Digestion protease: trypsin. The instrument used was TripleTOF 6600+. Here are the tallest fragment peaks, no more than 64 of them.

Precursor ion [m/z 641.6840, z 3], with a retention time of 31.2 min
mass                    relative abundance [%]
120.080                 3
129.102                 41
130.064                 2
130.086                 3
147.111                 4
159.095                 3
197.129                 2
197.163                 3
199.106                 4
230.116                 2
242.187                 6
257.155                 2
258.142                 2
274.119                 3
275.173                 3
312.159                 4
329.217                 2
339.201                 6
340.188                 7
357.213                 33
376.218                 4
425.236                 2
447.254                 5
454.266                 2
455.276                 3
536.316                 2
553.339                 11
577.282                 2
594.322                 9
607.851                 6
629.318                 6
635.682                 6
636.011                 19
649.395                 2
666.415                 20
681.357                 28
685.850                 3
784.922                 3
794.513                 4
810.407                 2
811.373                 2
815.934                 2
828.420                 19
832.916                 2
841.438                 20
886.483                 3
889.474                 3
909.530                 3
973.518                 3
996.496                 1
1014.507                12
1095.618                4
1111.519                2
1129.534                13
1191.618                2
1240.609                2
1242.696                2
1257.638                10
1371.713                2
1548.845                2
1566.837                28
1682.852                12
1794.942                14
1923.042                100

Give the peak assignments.
y1 147.111
y2 275.173
y3 376.218
y4 447.254
y5 594.322
y6 681.357
y7 828.420
y8 1014.507
y9 1129.534
y10 1257.638
y10^2+ 629.318
y11^2+ 685.850
y13 1566.837
y14^2+ 841.438
y15 1794.942
b2 242.187
b3 357.213
b4 454.266
b5 553.339
b6 666.415
b7 794.513
b8 909.530
b8^2+ 455.276
b9 1095.618
b10 1242.696
y1-H2O 129.102
y1-NH3 130.086
y2-NH3 258.142
y7-H2O 810.407
y8-H2O 996.496
y9-H2O 1111.519
y10-NH3 1240.609
y13-H2O 1548.845
y14-NH3^2+ 832.916
y15-NH3^2+ 889.474
b3-H2O 339.201
b3-NH3 340.188
b5-NH3 536.316
b6-NH3 649.395
b14-H2O^2+ 815.934
a3 329.217
p-H2O^3+ 635.682
p-NH3^3+ 636.011
p 1923.042
internal-PV 197.129
internal-TQ 230.116
imm. F 120.080
imm. W 159.095

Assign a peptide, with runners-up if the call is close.
KLDPVIKDWFSFATQK (prob. 99%)

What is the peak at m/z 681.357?
The peak at m/z 681.357 is the ion y6, which here means the last 6 residues (SFATQK), charge 1+.

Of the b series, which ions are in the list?
b2, b3, b4, b5, b6, b7, b8, b9 and b10.